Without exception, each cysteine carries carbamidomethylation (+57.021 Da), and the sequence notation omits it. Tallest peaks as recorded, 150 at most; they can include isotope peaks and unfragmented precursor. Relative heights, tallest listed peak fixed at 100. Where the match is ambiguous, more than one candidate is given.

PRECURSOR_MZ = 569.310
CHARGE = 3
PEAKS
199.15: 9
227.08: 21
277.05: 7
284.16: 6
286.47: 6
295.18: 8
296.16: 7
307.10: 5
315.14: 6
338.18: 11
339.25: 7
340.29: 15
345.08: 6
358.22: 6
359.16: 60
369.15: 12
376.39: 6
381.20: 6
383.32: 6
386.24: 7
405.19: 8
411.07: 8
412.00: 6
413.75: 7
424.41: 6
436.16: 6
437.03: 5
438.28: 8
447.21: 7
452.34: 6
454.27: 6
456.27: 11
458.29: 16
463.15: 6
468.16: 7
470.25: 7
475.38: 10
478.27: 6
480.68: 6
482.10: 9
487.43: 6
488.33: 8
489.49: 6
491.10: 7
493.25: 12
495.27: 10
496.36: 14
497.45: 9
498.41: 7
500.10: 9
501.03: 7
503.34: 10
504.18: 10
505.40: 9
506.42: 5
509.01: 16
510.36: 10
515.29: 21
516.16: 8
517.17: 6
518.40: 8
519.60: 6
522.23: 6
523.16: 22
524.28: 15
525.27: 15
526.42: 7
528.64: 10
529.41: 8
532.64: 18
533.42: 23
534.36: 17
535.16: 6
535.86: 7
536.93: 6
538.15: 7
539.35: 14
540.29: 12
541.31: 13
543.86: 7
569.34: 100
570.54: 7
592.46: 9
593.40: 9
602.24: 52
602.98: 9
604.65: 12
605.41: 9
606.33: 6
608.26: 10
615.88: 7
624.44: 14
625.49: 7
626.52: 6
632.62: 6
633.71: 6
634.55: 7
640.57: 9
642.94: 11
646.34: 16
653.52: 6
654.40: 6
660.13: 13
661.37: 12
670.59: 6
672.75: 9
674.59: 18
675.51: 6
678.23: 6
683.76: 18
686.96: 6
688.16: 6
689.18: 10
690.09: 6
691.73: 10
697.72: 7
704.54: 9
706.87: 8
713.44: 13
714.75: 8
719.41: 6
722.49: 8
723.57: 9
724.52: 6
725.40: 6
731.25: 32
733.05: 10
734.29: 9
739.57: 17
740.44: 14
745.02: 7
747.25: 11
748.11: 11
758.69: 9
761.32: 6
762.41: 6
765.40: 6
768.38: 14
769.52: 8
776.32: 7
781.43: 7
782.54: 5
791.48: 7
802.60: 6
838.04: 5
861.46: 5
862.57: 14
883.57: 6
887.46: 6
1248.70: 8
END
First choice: LLIYSASNLESGVPSR, very high
Elemental formula: C75H124N20O25
Calculated monoisotopic mass: 1704.9046 Da
Explained intensity: 20%
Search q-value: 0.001
Organism: Rattus norvegicus
Stretches of unproven order: S5-A6, S7-N8, E10-S11, P14-R16
Assigned peaks:
y_3 359.16
y_4 458.29
y_5 515.29
y_7 731.25
y_10 2+ 523.16
b_2 227.08
b_3 340.29
b_4 503.34
b_8 862.57
b_9 2+ 488.33
b_12 1248.70
b_13 2+ 674.59
a_2 199.15
y_6 or y_12 2+ 602.24
y_5 13C 516.16

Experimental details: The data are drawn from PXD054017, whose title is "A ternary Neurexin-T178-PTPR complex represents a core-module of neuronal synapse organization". The study covers Mus musculus and Rattus norvegicus. Experimental condition: material: brain membrane fraction; treatment: affinity purification with anti-NRX1-3; method: Orbitrap Elite, CID top10. Cleaved with trypsin. Fragment tolerance: 0.5 m/z.